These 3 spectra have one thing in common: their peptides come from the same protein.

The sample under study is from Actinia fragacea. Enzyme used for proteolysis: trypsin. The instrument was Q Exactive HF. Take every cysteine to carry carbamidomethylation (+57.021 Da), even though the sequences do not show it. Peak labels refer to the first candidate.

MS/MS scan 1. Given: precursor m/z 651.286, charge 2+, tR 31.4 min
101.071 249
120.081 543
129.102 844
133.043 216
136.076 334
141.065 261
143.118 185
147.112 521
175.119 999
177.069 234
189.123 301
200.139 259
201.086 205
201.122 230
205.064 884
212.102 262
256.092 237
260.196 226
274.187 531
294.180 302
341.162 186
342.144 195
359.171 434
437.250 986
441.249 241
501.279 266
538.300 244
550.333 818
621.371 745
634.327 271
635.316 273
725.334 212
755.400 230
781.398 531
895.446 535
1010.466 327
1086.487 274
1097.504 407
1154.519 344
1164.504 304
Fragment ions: 175.119 y1 +R, 274.187 y2 +V, 437.250 y3 +Y, 550.333 y4 +L, 621.371 y5 +A, 781.398 y6 +C, 895.446 y7 +N, 1010.466 y8 +D, 1097.504 y9 +S, 1154.519 y10 +G, 205.064 b2 +M[+15.9949]G, 141.065 b2-CH4SO, 177.069 a2, 133.043 imm. C(cam), 136.076 imm. Y
What it could be:
1. M[+15.9949]GSDNCALYVR - 0.99

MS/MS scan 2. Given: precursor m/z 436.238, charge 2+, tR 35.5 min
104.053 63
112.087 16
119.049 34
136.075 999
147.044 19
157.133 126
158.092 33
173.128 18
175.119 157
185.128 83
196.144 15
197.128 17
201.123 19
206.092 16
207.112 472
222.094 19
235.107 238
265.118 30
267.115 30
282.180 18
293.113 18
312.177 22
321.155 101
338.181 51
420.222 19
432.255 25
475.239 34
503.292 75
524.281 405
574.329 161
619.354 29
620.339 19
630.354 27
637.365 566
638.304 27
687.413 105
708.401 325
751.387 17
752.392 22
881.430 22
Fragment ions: 175.119 y1 +R, 338.181 y2 +Y, 524.281 y4 +SV, 637.365 y5 +L, 708.401 y6 +A, 235.107 b2 +YA, 158.092 y1-NH3, 321.155 y2-NH3, 420.222 y3-NH3, 619.354 y5-H2O, 620.339 y5-NH3, 207.112 a2, 157.133 int. AL-CO, 173.128 int. LS-CO, 185.128 int. AL, 201.123 int. LS, 112.087 imm. R-NH3, 136.075 imm. Y
What it could be:
1. YALSVYR - 0.99

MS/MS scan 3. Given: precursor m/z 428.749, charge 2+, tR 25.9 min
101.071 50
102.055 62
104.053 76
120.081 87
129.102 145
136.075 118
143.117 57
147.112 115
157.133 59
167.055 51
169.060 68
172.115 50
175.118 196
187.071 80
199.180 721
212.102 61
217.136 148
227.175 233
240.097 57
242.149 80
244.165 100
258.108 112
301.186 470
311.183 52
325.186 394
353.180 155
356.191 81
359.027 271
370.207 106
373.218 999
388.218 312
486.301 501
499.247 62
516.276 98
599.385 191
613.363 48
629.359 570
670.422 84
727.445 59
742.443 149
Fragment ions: 175.118 y1 +R, 373.218 y3 +PT, 486.301 y4 +I, 599.385 y5 +I, 670.422 y6 +A, 727.445 y7 +G, 187.071 b2 +EG, 258.108 b3 +A, 356.191 y3-NH3, 169.060 b2-H2O, 240.097 b3-H2O, 353.180 b4-H2O, 102.055 a1, 242.149 int. GAI
What it could be:
1. EGAIIPTR - 0.99
Likely interfering peptide: IILQSPGK/2 at m/z 428.27, with 147.112 y1, 227.175 b2, 301.186 y3, 388.218 y4, 516.276 y5, 629.359 y6, 742.443 y7

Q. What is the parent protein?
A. Uncharacterized protein LOC116290231 (LOC116290231, A0A6P8HK77, Actinia tenebrosa).

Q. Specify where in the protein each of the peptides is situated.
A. YALSVYR (114-120), MGSDNCALYVR (784-794), EGAIIPTR (795-802).

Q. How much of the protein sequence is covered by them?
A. The coverage comes to 26 of 960 residues, or 3%.